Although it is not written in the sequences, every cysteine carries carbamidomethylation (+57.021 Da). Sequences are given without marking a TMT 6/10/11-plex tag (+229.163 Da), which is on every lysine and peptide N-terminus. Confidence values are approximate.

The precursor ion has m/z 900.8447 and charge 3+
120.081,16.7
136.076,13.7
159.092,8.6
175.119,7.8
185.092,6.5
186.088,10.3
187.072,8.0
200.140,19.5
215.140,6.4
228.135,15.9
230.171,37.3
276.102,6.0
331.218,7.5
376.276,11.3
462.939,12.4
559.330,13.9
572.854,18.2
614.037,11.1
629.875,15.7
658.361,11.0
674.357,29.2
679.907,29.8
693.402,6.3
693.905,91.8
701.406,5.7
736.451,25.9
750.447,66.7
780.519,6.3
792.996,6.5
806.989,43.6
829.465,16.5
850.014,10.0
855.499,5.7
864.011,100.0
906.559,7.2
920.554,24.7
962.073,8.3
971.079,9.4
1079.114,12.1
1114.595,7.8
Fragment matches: 331.218: b1, 559.330: b3, 674.357: b4, 572.854: b6^2+, 629.875: b7^2+, 693.905: b8^2+, 750.447: b9^2+, 806.989: b10^2+, 864.011: b11^2+, 920.554: b12^2+, 971.079: b13^2+, 1079.114: b15^2+, 855.499: b11-NH3^2+, 962.073: b13-H2O^2+, 186.088: int. NA, 200.140: int. LN-CO, 215.140: int. LT, 228.135: int. LN, 701.406: int. DDLK, 230.171: tag ion
Candidates, best first:
1. TIDDLKNQILNLTTDNANIL	high
Mods: only the fixed ones | Chemical formula: C112[13C]8H204N28[15N]2O39 | Explained intensity: 70% | Cleavages seen: 12 of 19 | From protein: Keratin, type I cytoskeletal 10 (KRT10, P13645) | Location: 202-221 | Specificity: one end was not made by the enzyme | Residues whose order the peaks leave open: I2-D3, L5-K6, T14-D15, N16-L20

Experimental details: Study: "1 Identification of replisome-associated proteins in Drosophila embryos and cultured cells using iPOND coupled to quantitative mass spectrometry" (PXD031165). Organism(s): Drosophila melanogaster. Conditions of this sample: extract: iPOND streptavidin pull-down of EdU-labelled nascent chromatin; multiplexed conditions: EdU pulse and thymidine chase replicates. Digestion: trypsin. Precursor fragmentation: HCD.